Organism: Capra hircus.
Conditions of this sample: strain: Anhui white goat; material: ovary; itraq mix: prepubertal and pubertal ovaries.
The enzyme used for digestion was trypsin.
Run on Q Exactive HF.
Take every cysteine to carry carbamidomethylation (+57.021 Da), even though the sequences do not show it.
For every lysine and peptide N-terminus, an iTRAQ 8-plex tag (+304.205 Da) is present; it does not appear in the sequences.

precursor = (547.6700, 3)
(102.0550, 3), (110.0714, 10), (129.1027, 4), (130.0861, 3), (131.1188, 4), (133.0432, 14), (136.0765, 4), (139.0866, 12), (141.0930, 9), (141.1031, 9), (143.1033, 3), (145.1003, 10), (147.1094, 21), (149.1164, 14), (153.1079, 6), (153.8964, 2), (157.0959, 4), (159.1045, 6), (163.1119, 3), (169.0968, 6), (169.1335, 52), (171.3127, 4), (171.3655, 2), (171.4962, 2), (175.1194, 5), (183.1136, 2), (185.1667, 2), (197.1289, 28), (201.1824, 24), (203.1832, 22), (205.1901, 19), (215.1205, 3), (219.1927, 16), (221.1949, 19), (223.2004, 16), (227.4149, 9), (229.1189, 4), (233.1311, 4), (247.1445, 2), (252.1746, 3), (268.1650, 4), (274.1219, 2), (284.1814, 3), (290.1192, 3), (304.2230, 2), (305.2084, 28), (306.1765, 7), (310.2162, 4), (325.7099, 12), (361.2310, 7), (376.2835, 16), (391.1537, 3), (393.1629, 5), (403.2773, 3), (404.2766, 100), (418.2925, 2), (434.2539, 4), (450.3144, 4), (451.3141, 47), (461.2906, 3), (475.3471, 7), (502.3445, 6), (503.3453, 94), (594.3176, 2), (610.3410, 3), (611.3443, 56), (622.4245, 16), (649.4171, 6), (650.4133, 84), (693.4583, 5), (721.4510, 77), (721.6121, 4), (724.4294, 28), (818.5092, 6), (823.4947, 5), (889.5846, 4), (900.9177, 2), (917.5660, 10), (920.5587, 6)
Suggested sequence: VVFAPVICK [secure, 99%]
Chemical formula: C63[13C]14H129N17[15N]2O17S; Monoisotopic mass: 1639.9945 Da; Error: -3.8 ppm; Bond coverage: 8 of 8; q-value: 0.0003; Order not shown by the fragments: none
Interpreted peaks:
404.2766  b1
503.3453  b2
650.4133  b3
721.4510  b4
611.3443  y2
169.1335  int(PV-CO)
451.3141  y1
197.1289  int(PV)
305.2084  cleaved tag
724.4294  y3
376.2835  a1
622.4245  a3
133.0432  immonium C(cam)
917.5660  b6
475.3471  a2
306.1765  y2 2+
169.0968  int(AP)
920.5587  y5
818.5092  b5
693.4583  a4
823.4947  y4
268.1650  int(APV)
274.1219  int(IC)
594.3176  y2-NH3
247.1445  int(VF)